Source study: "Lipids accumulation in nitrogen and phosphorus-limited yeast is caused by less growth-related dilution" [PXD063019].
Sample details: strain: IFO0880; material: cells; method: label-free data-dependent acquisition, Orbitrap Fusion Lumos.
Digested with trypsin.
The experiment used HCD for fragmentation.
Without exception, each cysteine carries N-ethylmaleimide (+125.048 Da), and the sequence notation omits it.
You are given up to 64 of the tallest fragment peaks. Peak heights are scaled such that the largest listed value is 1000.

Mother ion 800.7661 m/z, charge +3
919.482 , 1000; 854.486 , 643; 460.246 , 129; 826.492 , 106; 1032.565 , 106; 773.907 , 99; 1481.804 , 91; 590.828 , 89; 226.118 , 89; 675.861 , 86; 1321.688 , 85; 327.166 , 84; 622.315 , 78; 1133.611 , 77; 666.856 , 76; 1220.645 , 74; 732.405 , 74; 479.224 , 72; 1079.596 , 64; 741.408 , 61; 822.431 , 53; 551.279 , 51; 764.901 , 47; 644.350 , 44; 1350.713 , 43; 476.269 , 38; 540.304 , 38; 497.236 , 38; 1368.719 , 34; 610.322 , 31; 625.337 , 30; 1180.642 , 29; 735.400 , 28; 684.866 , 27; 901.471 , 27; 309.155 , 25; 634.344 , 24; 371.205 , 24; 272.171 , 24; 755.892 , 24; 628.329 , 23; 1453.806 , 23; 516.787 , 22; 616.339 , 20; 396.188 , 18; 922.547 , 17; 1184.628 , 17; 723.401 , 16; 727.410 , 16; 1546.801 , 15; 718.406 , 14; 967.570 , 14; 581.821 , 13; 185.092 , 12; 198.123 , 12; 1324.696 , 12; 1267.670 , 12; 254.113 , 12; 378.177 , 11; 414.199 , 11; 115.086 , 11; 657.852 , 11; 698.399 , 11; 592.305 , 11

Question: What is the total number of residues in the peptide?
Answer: Residues: 23.

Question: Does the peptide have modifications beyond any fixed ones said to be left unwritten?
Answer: None to report.

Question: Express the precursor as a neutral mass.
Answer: Neutral mass = 3 × (m/z − 1.00728) = 2399.276 Da.

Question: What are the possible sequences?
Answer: GVYRPAPIPQTSTLPSLASTTSR, firm

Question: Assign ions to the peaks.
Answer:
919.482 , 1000 y(9); 854.486 , 643 b(8); 460.246 , 129 y(9)^2+; 826.492 , 106 a(8); 1032.565 , 106 y(10); 773.907 , 99 y(15)^2+; 1481.804 , 91 b(14); 590.828 , 89 b(11)^2+; 226.118 , 89 internal-PQ; 675.861 , 86 b(13)-H2O^2+; 1321.688 , 85 y(13); 327.166 , 84 internal-PQT; 622.315 , 78 y(6); 1133.611 , 77 y(11); 666.856 , 76 ?; 1220.645 , 74 y(12); 732.405 , 74 b(14)-H2O^2+; 479.224 , 72 ?; 1079.596 , 64 b(10); 741.408 , 61 b(7); 822.431 , 53 y(8); 551.279 , 51 y(5); 764.901 , 47 y(15)-H2O^2+; 644.350 , 44 b(6); 1350.713 , 43 b(13)-H2O; 476.269 , 38 ?; 540.304 , 38 b(10)^2+; 497.236 , 38 ?; 1368.719 , 34 b(13); 610.322 , 31 ?; 625.337 , 30 b(12)-H2O^2+; 1180.642 , 29 b(11); 735.400 , 28 y(7); 684.866 , 27 b(13)^2+; 901.471 , 27 y(9)-H2O; 309.155 , 25 internal-PQT-H2O; 634.344 , 24 b(12)^2+; 371.205 , 24 b(7)^2+; 272.171 , 24 ?; 755.892 , 24 ?; 628.329 , 23 internal-PQTSTL; 1453.806 , 23 a(14); 516.787 , 22 y(10)^2+; 616.339 , 20 ?; 396.188 , 18 ?; 922.547 , 17 ?; 1184.628 , 17 ?; 723.401 , 16 b(7)-H2O; 727.410 , 16 ?; 1546.801 , 15 y(15); 718.406 , 14 ?; 967.570 , 14 ?; 581.821 , 13 b(11)-H2O^2+; 185.092 , 12 internal-PS; 198.123 , 12 internal-PQ-CO; 1324.696 , 12 ?; 1267.670 , 12 b(12); 254.113 , 12 ?; 378.177 , 11 ?; 414.199 , 11 internal-PQTS; 115.086 , 11 ?; 657.852 , 11 ?; 698.399 , 11 ?; 592.305 , 11 ?

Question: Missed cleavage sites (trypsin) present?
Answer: Count: 0.

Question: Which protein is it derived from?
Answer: RHTO0S09e04346g1_1 (RHTO0S_09e04346g, A0A061B3C7, Rhodotorula toruloides), residues 339 to 361 (not unique: other genes encoding it, 2).